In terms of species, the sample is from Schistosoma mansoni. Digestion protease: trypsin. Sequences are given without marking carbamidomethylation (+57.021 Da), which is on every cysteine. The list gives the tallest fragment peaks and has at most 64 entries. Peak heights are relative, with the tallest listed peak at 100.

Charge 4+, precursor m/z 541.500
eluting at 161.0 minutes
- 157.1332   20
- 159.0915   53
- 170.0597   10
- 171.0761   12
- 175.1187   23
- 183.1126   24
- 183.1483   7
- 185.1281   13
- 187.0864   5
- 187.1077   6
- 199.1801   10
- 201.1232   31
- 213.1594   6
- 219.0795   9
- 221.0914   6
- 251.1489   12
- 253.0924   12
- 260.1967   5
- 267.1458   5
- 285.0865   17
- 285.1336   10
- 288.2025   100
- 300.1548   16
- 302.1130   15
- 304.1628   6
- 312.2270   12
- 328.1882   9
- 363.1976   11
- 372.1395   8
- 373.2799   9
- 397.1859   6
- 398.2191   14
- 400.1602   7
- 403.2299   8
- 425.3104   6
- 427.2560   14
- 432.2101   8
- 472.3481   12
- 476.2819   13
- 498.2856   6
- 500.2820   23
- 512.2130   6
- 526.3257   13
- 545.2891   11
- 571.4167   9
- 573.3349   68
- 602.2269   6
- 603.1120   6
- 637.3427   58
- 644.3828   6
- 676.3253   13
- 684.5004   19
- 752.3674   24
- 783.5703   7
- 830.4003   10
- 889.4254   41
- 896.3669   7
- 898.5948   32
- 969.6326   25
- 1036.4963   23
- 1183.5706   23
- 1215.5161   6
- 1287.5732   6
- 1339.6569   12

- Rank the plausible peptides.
  EVWDMYGVFFHDHPDLR
Estimated probability: 99%

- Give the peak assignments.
  175.1187: y1+, 288.2025: y2+, 403.2299: y3+, 500.2820: y4+, 637.3427: y5+, 752.3674: y6+, 889.4254: y7+, 1036.4963: y8+, 1183.5706: y9+, 1339.6569: y11+, 397.1859: b3-H2O+, 512.2130: b4-H2O+, 201.1232: a2+, 221.0914: YG internal, 253.0924: HD internal, 285.1336: FH internal, 302.1130: WD internal, 304.1628: GVF internal, 400.1602: FHD internal, 159.0915: immonium W

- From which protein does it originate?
  NADH dehydrogenase [ubiquinone] iron-sulfur protein 3, mitochondrial (A0A3Q0KJ51), residues 160 to 176.

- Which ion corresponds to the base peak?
  m/z: 288.2025 | Ion: y2+ | Description: the last 2 residues (LR), charge 1+

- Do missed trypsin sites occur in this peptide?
  No.